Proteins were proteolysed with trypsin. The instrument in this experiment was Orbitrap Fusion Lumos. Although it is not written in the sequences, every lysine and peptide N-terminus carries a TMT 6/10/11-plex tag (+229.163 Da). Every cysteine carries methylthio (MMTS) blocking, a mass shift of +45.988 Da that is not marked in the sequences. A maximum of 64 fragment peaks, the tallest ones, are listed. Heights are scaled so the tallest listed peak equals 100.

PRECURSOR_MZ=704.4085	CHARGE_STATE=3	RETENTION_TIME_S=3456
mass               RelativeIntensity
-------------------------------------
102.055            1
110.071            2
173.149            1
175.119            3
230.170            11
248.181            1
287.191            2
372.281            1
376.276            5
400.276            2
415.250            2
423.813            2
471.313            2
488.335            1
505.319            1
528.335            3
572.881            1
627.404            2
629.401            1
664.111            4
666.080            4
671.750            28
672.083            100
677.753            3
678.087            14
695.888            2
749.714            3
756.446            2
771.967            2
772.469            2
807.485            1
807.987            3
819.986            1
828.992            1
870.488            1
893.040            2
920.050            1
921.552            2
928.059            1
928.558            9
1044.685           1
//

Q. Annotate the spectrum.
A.
376.28,y1
423.81,y3²⁺
488.34,y4²⁺
287.19,b1
400.28,b2
471.31,b3
528.34,b4
627.40,b5
756.45,b6
870.49,b7
1044.69,y5-H3PO4
629.40,y7-H3PO4²⁺
771.97,y10-H3PO4²⁺
807.49,y11-H3PO4²⁺
372.28,a2
671.75,precursor-H3PO4³⁺
102.06,imm E
230.17,tag ion
772.47,y10-H3PO4²⁺ 13C
807.99,y11-H3PO4²⁺ 13C

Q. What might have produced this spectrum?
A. GLAGVENVS(ph)ELKK
Estimated confidence: almost certain

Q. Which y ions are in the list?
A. y1, y3 and y4.

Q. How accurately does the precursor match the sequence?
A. Calc. m/z 704.4075, error +1.4 ppm.